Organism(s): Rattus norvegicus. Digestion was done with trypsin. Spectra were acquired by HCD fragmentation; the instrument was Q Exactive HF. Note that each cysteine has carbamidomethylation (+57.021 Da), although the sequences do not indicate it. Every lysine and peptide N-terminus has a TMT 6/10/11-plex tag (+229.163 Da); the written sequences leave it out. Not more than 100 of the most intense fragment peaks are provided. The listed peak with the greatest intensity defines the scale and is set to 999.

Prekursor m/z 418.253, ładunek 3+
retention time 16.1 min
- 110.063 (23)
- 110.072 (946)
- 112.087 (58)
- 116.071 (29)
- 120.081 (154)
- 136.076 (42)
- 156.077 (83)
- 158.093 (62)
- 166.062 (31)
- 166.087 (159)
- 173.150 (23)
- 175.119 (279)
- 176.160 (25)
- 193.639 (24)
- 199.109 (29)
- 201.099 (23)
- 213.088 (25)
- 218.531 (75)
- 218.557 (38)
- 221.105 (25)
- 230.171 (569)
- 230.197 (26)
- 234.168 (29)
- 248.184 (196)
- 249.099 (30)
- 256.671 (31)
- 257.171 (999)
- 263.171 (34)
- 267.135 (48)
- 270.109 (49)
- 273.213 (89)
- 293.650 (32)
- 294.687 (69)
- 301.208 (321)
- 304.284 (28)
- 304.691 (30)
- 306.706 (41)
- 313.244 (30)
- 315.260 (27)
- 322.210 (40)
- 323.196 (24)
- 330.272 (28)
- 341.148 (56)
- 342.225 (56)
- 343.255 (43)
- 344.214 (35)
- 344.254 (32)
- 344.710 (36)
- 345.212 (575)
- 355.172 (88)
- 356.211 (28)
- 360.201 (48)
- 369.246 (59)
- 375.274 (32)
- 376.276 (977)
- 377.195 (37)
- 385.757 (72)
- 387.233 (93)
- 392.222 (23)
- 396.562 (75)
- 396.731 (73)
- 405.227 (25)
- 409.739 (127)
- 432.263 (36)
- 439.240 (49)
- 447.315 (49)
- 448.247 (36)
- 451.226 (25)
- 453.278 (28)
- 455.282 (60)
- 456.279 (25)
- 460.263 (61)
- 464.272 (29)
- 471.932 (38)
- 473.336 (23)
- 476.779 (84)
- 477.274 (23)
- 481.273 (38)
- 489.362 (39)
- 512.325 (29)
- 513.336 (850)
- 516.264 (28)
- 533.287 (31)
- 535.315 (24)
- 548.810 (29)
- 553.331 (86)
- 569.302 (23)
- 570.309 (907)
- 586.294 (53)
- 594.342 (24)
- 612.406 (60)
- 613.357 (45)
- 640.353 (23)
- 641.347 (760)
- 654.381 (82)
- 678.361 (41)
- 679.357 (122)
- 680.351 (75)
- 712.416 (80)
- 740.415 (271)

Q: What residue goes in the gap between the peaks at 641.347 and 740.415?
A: The match is valine (V): gap 99.068, residue mass 99.068.

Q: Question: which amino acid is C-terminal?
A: K = lysine.

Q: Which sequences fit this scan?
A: APGDAVHK
P(correct): 0.99

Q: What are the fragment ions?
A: 376.276 (y1), 513.336 (y2), 257.171 (y2++), 612.406 (y3), 306.706 (y3++), 342.225 (y4++), 476.779 (y7++), 301.208 (b1), 455.282 (b3), 570.309 (b4), 641.347 (b5), 740.415 (b6), 439.240 (b7++), 273.213 (a1), 712.416 (a6), 270.109 (PGD internal), 341.148 (PGDA internal), 110.072 (Imm-H), 230.171 (intact tag)

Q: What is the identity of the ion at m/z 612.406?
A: The identity of the m/z 612.406 peak is y3: the last 3 residues (VHK), charge 1+.

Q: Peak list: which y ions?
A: y1, y2, y3, y4 and y7.